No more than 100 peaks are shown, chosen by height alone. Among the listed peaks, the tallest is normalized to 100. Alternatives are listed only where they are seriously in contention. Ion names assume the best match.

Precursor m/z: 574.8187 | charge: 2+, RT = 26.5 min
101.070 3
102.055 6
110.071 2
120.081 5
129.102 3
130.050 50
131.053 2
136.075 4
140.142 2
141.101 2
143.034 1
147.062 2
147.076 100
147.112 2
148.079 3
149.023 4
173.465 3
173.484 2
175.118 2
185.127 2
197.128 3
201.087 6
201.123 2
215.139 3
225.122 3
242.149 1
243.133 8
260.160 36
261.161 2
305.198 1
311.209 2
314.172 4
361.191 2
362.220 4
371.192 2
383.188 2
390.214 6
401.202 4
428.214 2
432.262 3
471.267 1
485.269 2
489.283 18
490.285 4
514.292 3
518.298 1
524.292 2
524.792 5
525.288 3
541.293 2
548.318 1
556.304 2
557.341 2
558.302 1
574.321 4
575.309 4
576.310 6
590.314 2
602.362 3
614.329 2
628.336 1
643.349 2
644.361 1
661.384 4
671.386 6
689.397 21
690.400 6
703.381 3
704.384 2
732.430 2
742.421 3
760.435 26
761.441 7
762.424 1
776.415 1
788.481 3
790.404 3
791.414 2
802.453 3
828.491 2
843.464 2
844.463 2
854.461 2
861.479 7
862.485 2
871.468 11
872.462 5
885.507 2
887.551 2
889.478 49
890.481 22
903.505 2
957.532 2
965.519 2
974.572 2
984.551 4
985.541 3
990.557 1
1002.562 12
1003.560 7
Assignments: 147.076 [y1+ +Q], 260.160 [y2+ +L], 390.214 [b2+ +K[GG]F], 489.283 [b3+ +V], 689.397 [b5+ +SL], 760.435 [b6+ +A], 889.478 [b7+ +E], 1002.562 [b8+ +L], 130.050 [y1-NH3+], 242.149 [y2-H2O+], 243.133 [y2-NH3+], 371.192 [y3-H2O+], 471.267 [b3-H2O+], 558.302 [b4-H2O+], 671.386 [b5-H2O+], 742.421 [b6-H2O+], 871.468 [b7-H2O+], 984.551 [b8-H2O+], 985.541 [b8-NH3+], 362.220 [a2+], 861.479 [a7+], 974.572 [a8+], 185.127 [LA internal], 201.087 [AE internal], 201.123 [SL internal], 314.172 [LAE internal], 401.202 [SLAE internal], 101.070 [imm. Q], 102.055 [imm. E], 120.081 [imm. F], 131.053 [y1-NH3+ M+1], 148.079 [y1+ M+1], 261.161 [y2+ M+1], 490.285 [b3+ M+1], 690.400 [b5+ M+1], 761.441 [b6+ M+1], 862.485 [a7+ M+1], 890.481 [b7+ M+1], 1003.560 [b8+ M+1]
Top hit: K[GG]FVSLAELQ [confident, 99%]
Monoisotopic mass: 1147.6237 Da; Precursor error: -0.8 ppm; Share of listed intensity explained: 76%; Source protein: Epoxide hydrolase 1 (Ephx1, Q9D379); Position in protein: 447-455; Residues the ladder does not order: K1-F2, S4-L5

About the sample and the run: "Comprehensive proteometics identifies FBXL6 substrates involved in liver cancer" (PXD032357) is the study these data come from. The sample was obtained from Mus musculus. Conditions of this sample: material: liver tissue; health: hepatocellular carcinoma. For digestion, trypsin was used. These are HCD spectra acquired on Orbitrap Fusion.